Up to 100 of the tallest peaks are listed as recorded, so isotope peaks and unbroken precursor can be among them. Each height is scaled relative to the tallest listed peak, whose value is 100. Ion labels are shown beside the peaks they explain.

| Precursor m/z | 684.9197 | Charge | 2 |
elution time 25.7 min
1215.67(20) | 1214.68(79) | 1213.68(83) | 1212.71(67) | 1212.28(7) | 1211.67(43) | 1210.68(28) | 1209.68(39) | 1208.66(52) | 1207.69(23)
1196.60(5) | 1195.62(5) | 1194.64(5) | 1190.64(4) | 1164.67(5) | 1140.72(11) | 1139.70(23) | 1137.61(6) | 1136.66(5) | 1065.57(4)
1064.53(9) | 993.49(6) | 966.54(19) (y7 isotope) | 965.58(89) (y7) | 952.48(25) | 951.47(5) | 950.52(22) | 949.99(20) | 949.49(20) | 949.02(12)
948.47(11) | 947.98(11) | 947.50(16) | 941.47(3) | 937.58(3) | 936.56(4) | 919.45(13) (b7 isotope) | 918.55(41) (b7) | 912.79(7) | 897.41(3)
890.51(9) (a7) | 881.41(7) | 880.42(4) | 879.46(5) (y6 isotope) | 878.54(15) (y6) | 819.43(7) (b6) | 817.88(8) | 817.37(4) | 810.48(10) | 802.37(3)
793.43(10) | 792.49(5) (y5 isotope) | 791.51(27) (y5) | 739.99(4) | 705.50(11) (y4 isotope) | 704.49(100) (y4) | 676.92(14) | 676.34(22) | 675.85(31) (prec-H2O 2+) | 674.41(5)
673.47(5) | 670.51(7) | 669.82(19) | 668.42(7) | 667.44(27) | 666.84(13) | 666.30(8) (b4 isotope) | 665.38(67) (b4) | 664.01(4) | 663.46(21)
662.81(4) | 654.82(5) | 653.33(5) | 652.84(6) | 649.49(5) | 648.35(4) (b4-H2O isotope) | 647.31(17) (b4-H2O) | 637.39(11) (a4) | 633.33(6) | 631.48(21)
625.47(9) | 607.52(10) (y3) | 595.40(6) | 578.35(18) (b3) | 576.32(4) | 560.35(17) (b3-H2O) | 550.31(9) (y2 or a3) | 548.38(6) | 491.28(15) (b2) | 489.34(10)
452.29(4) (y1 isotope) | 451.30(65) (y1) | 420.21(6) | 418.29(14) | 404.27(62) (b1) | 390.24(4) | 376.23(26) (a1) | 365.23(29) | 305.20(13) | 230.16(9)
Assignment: [+304.2071]-VSSSPGVK[+304.2071]
Conf.: secure
Monoisotopic mass: 1367.8270 Da | Precursor mass error: -1.5 ppm | Intensity explained: 40% | Source protein: ETS-related transcription factor Elf-1 (ELF1, P32519) | Observed mass: 1367.825 Da

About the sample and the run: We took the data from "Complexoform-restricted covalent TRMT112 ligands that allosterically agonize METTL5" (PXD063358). The specimen is from Homo sapiens. The sample: strain: Ramos; material: cells; extract: streptavidin enrichment of probe-labelled proteins (protein-directed ABPP); method: TMT multiplex, MS3, Orbitrap; multiplexed conditions: DMSO or competitors FWG-1A, FWG-1B, FWG-2A, FWG-2B (50 µM, 3 h) followed by alkyne probes FWG-3A, FWG-3B, FWG-4A, FWG-4B (10 µM, 1 h); fraction: 08. Enzyme: trypsin. Spectra were acquired by CID fragmentation. Low-resolution MS/MS; allow 0.5 m/z on fragment masses.